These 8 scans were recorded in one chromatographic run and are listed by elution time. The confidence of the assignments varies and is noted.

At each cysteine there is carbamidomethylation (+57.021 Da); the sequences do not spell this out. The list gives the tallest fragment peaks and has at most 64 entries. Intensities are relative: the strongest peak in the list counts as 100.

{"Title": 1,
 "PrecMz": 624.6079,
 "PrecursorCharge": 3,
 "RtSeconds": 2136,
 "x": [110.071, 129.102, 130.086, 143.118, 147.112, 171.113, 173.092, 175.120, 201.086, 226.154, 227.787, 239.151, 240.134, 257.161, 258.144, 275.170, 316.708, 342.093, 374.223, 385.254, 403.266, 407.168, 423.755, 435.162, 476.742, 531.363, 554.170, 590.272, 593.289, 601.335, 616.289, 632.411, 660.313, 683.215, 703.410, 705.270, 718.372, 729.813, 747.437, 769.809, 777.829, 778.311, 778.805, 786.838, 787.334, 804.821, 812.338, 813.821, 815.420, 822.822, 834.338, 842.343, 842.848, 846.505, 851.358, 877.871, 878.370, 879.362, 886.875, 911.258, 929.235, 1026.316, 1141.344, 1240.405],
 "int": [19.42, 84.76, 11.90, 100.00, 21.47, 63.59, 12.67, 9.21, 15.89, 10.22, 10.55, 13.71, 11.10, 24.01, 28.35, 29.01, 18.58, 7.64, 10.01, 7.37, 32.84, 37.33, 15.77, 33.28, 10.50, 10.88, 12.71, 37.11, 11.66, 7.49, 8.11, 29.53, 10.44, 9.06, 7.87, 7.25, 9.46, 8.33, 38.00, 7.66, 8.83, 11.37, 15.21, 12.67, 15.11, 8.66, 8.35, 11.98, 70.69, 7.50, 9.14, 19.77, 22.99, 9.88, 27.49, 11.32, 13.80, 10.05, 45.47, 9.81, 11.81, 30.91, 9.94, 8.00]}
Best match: VAEDDEDDDVDTKKQK and a sodium ion in place of a proton (+21.982 Da), position not fixed by the fragments [90%]
Neutral mass: 1870.802 Da
Assigned peaks: 129.102 -> y1-18 | 130.086 -> y1-17 | 143.118 -> a2 | 147.112 -> y1 | 171.113 -> b2 | 173.092 -> internal AE-28 | 201.086 -> internal AE | 257.161 -> y2-18 | 258.144 -> y2-17 | 275.170 -> y2 | 316.708 -> y5(2+) | 374.223 -> y6(2+) | 385.254 -> y3-18 | 403.266 -> y3 | 423.755 -> y7(2+) | 531.363 -> y4 | 632.411 -> y5 | 747.437 -> y6 | 777.829 -> y13-18(2+) | 786.838 -> y13(2+) | 787.334 -> y13(2+) 13C | 842.343 -> y14-18(2+) | 842.848 -> y14-17(2+) | 846.505 -> y7 | 851.358 -> y14(2+) | 877.871 -> y15-18(2+) | 878.370 -> y15-17(2+) | 886.875 -> y15(2+) | 1026.316 -> b9 | 1240.405 -> b11

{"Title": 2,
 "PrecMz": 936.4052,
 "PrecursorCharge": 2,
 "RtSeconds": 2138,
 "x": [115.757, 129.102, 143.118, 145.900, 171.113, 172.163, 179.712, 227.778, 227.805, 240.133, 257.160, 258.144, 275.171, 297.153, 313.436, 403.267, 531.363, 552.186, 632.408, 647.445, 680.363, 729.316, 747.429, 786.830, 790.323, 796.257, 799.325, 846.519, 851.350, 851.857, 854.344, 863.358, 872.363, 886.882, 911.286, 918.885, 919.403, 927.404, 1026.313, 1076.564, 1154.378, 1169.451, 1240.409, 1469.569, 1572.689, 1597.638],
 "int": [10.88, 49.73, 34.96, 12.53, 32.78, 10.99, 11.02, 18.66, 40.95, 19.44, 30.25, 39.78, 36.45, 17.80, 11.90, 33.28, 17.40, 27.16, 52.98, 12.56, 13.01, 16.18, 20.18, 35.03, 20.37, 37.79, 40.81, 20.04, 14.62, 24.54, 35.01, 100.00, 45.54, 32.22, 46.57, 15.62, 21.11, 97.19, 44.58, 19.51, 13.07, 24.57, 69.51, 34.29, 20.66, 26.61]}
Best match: VAEDDEDDDVDTKKQK plus a sodium ion in place of a proton (+21.982 Da), site not determined [90%]
Neutral mass: 1870.796 Da
Assigned peaks: 129.102 -> y1-18 | 143.118 -> a2 | 171.113 -> b2 | 257.160 -> y2-18 | 258.144 -> y2-17 | 275.171 -> y2 | 403.267 -> y3 | 531.363 -> y4 | 552.186 -> b5 | 632.408 -> y5 | 747.429 -> y6 | 786.830 -> y13(2+) | 790.323 -> b14-18(2+) | 796.257 -> b7 | 799.325 -> b14(2+) | 846.519 -> y7 | 851.350 -> y14(2+) | 851.857 -> y14(2+) 13C | 854.344 -> b15-18(2+) | 863.358 -> b15(2+) | 886.882 -> y15(2+) | 911.286 -> b8 | 927.404 -> parent-18(2+) | 1026.313 -> b9 | 1076.564 -> y9 | 1240.409 -> b11 | 1469.569 -> b13 | 1572.689 -> y13 | 1597.638 -> b14

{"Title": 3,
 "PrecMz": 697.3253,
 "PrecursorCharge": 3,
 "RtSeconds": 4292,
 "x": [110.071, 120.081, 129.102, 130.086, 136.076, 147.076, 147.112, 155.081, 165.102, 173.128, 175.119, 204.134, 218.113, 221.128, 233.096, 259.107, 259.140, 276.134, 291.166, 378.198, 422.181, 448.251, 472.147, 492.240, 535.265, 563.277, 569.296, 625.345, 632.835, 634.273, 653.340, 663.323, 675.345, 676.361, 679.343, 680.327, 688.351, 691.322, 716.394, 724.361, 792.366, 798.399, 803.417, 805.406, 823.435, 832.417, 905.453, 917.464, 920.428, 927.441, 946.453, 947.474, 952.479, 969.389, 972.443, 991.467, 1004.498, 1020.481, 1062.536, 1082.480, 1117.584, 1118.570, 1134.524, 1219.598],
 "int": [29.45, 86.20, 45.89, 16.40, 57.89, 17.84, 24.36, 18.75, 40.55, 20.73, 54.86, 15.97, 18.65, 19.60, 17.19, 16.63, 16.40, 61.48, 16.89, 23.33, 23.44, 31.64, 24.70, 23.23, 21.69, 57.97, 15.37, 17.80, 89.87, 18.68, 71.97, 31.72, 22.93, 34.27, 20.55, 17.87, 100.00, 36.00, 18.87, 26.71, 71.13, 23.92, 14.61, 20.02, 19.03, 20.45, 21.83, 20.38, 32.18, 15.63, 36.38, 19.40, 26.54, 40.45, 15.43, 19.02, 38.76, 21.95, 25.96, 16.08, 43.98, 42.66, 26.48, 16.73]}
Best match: QAQ[Deamidated]QERDELADEIANSSGK [40%]; or QAQQ[Deamidated]ERDELADEIANSSGK [25%]; or QAQQER[Deamidated]DELADEIANSSGK [25%]
Same sequence; the site is what is uncertain.
Taxon: Mus musculus; Neutral mass: 2088.954 Da
Assigned peaks under the best match: 129.102 -> y1-18 | 130.086 -> y1-17 | 147.112 -> y1 | 204.134 -> y2 | 291.166 -> y3 | 378.198 -> y4 | 492.240 -> y5 | 563.277 -> y6 | 676.361 -> y7 | 691.322 -> parent-18(3+) | 805.406 -> y8 | 920.428 -> y9 | 969.389 -> b8-17 | 991.467 -> y10 | 1082.480 -> b9-17

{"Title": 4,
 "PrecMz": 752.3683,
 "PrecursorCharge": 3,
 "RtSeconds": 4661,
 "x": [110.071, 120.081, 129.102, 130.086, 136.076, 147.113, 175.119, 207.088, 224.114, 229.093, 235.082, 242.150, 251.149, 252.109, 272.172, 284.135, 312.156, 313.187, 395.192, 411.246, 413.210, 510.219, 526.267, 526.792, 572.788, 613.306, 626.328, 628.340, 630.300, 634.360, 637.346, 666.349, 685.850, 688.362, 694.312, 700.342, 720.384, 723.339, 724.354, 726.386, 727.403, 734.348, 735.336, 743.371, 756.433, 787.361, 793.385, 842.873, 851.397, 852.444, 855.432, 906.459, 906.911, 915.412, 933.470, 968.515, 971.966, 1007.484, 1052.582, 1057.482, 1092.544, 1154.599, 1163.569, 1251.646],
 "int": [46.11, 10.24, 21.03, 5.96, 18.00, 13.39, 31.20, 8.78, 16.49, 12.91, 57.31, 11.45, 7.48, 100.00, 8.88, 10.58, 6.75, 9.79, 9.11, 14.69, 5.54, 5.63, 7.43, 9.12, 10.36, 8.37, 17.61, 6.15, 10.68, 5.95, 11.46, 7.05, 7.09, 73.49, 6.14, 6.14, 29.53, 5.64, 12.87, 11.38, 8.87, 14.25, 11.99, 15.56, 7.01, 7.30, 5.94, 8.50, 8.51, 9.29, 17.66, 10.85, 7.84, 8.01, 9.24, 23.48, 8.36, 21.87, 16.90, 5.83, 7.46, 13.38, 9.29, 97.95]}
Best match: IQALQQQADDAEDRAQGLQ[Deamidated]R [55%]; or IQALQQQADDAEDRAQ[Deamidated]GLQR [30%]; or none of these [15%]
Same sequence; the site is what is uncertain.
Taxon: Mus musculus; Neutral mass: 2254.083 Da
Assigned peaks under the best match: 175.119 -> y1 | 242.150 -> b2 | 313.187 -> b3 | 572.788 -> y10(2+) | 630.300 -> y11(2+) | 723.339 -> y13(2+) | 787.361 -> y14(2+) | 842.873 -> y15-17(2+) | 851.397 -> y15(2+) | 906.911 -> y16-17(2+) | 915.412 -> y16(2+) | 971.966 -> y17(2+) | 1007.484 -> y18(2+)

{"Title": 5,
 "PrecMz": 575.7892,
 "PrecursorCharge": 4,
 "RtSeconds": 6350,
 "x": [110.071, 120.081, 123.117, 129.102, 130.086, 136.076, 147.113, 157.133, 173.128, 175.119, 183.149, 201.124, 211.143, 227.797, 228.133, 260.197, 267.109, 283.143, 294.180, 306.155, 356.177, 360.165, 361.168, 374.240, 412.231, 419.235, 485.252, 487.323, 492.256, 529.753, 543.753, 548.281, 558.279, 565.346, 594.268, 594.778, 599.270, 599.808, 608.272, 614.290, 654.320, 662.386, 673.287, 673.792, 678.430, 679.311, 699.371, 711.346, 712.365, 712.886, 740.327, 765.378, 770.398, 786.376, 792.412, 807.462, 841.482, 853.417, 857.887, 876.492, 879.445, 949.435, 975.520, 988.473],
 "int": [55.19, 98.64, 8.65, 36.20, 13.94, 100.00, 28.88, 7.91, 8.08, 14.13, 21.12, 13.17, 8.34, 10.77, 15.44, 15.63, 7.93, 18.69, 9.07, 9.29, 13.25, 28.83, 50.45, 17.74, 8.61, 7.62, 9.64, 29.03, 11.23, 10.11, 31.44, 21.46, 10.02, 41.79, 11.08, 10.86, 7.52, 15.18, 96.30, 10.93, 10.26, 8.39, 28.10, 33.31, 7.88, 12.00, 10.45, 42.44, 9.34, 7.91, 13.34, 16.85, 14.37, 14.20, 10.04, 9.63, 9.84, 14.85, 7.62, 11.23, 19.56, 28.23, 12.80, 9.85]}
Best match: TREGNDLYHEMIE[Dehydrated]SGVINLK [45%]; or TREGNDLYHEMIES[Dehydrated]GVINLK [40%]; or none of these [15%]
Same sequence; the site is what is uncertain.
Taxon: Mus musculus; Neutral mass: 2299.128 Da
Assigned peaks under the best match: 110.071 -> immonium H | 129.102 -> y1-18 | 130.086 -> y1-17 | 136.076 -> immonium Y | 147.113 -> y1 | 228.133 -> internal IN | 260.197 -> y2 | 267.109 -> internal HE | 374.240 -> y3 | 487.323 -> y4 | 543.753 -> b9(2+) | 599.270 -> b10-18(2+) | 608.272 -> b10(2+) | 673.287 -> b6 | 673.792 -> b11(2+) | 786.376 -> b7 | 841.482 -> y8 | 857.887 -> b15(2+) | 949.435 -> b8

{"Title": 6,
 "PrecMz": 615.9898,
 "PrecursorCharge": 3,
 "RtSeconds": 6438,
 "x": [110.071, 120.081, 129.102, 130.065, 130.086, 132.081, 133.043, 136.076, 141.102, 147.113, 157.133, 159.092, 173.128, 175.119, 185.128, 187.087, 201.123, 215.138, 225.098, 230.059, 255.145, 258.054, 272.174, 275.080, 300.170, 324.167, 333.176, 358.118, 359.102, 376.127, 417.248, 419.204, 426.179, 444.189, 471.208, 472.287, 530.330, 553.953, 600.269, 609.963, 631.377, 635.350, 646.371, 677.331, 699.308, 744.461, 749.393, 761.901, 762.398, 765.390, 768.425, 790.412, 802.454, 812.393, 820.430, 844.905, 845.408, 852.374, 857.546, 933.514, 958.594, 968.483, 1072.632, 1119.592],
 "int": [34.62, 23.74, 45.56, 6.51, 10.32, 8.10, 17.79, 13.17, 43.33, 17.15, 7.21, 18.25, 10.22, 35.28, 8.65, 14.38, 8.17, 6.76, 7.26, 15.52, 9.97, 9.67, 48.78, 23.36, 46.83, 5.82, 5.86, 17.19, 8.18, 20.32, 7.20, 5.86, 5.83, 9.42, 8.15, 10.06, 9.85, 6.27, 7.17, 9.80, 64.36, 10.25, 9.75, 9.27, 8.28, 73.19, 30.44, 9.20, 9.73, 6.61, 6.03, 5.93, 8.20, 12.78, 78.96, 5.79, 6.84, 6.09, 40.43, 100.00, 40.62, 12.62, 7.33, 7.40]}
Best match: unassigned
Neutral mass: 1844.948 Da

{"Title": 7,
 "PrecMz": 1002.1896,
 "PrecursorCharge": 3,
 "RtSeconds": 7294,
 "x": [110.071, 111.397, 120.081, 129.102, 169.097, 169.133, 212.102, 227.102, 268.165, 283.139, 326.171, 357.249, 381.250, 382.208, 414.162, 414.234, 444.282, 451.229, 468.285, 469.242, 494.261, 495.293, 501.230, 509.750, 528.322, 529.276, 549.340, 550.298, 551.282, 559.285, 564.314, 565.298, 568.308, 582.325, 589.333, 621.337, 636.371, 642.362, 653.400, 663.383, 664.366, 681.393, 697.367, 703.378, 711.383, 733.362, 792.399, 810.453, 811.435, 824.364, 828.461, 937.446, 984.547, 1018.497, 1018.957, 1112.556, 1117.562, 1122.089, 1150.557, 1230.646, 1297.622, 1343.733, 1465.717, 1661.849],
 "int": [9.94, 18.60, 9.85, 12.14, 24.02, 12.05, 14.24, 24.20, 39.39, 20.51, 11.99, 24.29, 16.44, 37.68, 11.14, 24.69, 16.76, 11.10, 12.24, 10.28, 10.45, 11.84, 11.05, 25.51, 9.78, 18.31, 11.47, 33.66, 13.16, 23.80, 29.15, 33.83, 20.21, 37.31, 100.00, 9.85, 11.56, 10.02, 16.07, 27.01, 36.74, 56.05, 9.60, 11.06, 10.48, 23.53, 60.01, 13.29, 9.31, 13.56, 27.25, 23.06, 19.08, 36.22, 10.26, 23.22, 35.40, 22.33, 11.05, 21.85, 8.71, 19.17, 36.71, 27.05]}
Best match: HIADLAGNPEVILPVPAFNVINGGSHAGN[Ammonia-loss]K [30%]; or none of these [70%]
Neutral mass: 3003.547 Da
Assigned peaks: 110.071 -> immonium H | 120.081 -> immonium F | 129.102 -> y1-18 | 227.102 -> y2-17 | 268.165 -> internal VPA | 283.139 -> y3-18 | 326.171 -> internal PEV | 509.750 -> b10(2+) | 529.276 -> internal PAFNV | 550.298 -> b5 | 559.285 -> b11(2+) | 621.337 -> b6 | 642.362 -> internal PAFNVI | 733.362 -> y15(2+) | 792.399 -> b8 | 824.364 -> y9 | 937.446 -> y10 | 1018.497 -> b10 | 1117.562 -> b11 | 1150.557 -> y12 | 1230.646 -> b12 | 1297.622 -> y13 | 1343.733 -> b13 | 1465.717 -> y15 | 1661.849 -> y17

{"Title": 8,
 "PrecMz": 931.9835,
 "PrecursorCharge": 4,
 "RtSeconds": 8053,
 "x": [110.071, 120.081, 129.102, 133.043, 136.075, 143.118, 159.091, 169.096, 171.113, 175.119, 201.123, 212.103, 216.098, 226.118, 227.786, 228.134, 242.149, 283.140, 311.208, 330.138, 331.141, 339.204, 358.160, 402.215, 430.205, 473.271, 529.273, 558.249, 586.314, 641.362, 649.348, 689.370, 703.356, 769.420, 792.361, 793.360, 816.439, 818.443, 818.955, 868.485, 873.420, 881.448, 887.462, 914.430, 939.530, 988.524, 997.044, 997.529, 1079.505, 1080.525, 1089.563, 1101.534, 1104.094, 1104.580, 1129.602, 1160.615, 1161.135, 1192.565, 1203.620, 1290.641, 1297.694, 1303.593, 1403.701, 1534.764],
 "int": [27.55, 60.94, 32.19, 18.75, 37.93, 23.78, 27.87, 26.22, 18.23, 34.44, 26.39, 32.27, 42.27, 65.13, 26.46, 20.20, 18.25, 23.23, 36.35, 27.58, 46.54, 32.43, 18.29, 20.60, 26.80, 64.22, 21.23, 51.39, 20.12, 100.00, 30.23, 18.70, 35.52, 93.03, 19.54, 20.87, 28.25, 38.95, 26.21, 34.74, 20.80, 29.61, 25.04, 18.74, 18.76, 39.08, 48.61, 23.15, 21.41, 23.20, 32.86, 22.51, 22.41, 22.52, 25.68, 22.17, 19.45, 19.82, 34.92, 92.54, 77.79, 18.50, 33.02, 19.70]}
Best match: SQNLDPFADLSDLSSSLQGLPAGLPAGGFVGAPAPTQK with an M+1 precursor [90%]
Theoretical neutral mass: 3722.8792 Da; Explained intensity: 45%; Bonds covered: 13 of 37; Taxon: Mus musculus; Neutral mass: 3723.905 Da (M+1 peak)
Assigned peaks: 120.081 -> immonium F | 129.102 -> y1-18 | 216.098 -> b2 | 226.118 -> internal PAG | 228.134 -> y4-18(2+) | 242.149 -> internal AGL | 283.140 -> internal PAGG | 330.138 -> b3 | 339.204 -> internal GLPA | 430.205 -> internal PAGGF | 473.271 -> y4 | 558.249 -> b5 | 641.362 -> y6 | 649.348 -> y14(2+) | 769.420 -> y8 | 818.443 -> y18(2+) | 868.485 -> y9 | 873.420 -> b8 | 997.529 -> y10-18 | 1101.534 -> b10 | 1129.602 -> y12 | 1297.694 -> y14 | 1303.593 -> b12

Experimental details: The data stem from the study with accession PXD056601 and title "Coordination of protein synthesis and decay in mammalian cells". Sampled organism(s): Mus musculus. Protein cleavage by trypsin. Data were collected with HCD fragmentation on Orbitrap Exploris 480.